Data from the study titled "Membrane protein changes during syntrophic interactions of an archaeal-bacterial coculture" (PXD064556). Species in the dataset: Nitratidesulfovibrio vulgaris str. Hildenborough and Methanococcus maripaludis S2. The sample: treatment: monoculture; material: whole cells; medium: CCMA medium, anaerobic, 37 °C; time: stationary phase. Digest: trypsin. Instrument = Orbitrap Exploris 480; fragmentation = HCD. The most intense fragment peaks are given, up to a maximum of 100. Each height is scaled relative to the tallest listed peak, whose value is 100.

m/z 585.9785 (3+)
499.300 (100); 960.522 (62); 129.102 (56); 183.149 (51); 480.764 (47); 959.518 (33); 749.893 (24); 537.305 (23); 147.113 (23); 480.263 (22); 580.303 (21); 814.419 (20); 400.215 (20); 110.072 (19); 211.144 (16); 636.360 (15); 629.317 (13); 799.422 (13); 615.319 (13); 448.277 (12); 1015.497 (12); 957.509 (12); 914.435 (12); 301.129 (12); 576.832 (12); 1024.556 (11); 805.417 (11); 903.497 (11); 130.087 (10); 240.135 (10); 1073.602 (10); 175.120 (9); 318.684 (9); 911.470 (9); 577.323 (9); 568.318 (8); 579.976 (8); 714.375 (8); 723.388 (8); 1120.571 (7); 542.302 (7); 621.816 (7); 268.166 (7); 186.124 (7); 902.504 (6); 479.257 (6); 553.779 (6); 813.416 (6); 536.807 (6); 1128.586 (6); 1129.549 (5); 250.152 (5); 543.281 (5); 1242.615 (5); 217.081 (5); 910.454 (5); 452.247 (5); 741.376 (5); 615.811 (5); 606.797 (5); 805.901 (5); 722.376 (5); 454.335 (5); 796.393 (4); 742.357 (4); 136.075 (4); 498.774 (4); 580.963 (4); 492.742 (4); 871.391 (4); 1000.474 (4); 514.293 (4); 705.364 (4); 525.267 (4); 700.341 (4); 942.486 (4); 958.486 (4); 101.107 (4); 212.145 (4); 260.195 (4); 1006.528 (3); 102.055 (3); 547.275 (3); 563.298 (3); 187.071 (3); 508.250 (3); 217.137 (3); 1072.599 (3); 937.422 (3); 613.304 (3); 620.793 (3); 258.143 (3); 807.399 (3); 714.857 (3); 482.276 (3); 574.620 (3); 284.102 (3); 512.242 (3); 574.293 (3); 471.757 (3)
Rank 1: KEAGKNLTDYHPQVR [99%]
PTMs: none; Chemical formula: C76H122N24O24; Monoisotopic mass: 1754.9064 Da; Error: +4.1 ppm; Share of listed intensity explained: 40%; Cleavages seen: 11 of 14; Protein: N-acetyl-gamma-glutamyl-phosphate reductase (argC, Q6M102); Residues: 36-50; Measured neutral mass: 1754.914 Da; Order taken from the database: G4-K5, P12-V14
Fragment annotation: y_4 at 499.300 | y_13^2+ at 749.893 | p-17^3+ at 580.303 | y_14^2+ at 814.419 | y_6^2+ at 400.215 | Imm-H at 110.072 | y_5 at 636.360 | b_11^2+ at 629.317 | y_6 at 799.422 | y_8 at 1015.497 | b_9 at 957.509 | y_7 at 914.435 | y_14-18^2+ at 805.417 | b_2-18 at 240.135 | y_1 at 175.120 | y_5^2+ at 318.684 | p-18^3+ at 579.976 | y_12^2+ at 714.375 | b_10 at 1120.571 | y_10^2+ at 621.816 | b_9^2+ at 479.257 | y_9 at 1128.586 | y_4^2+ at 250.152 | y_14^3+ at 543.281 | y_10 at 1242.615 | y_13-17^2+ at 741.376 | y_14-17^2+ at 805.901 | Imm-Y at 136.075 | b_5 at 514.293 | y_12-18^2+ at 705.364 | a_1 at 101.107 | Imm-E at 102.055 | y_8^2+ at 508.250 | y_10-17^2+ at 613.304 | b_11-17^2+ at 620.793 | b_2 at 258.143 | y_4-17 at 482.276